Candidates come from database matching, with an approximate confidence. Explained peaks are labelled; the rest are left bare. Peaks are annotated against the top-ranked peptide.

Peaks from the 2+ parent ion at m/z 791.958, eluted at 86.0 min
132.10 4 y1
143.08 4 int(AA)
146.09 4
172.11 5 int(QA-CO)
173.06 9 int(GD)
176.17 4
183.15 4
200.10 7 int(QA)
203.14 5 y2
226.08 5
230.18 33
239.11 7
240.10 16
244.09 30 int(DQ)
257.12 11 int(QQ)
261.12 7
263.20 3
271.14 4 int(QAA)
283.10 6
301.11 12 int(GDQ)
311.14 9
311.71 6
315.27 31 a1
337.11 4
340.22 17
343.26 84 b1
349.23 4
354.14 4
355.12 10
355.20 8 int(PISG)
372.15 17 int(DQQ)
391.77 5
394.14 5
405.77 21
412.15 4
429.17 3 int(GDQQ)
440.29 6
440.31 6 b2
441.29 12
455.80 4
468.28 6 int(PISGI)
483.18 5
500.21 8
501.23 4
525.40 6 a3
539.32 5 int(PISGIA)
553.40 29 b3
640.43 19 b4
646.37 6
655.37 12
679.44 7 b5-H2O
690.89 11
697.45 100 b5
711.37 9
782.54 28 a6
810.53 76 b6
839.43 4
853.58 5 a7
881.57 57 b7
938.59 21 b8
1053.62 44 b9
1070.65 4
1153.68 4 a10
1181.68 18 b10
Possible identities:
1) [+229.1629]-IPISGIAGDQQAAL (99%)
Calculated mass: 1581.8929 Da
Bonds covered: 12 of 13
Source protein: Glycerol kinase (glpK, P0A6F4)
Position in protein: 238-251
Neutral mass: 1581.901 Da
Specificity: one end was not made by the enzyme
Residues the ladder does not order: Q11-A12

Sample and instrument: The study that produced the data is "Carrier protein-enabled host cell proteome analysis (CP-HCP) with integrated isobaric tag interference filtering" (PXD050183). The biological source of the sample is Escherichia coli. Sample conditions: strain: DH5-alpha; material: cell lysate digest; medium: LB broth. The sample was digested using trypsin. Instrument and fragmentation method: Orbitrap Fusion, HCD.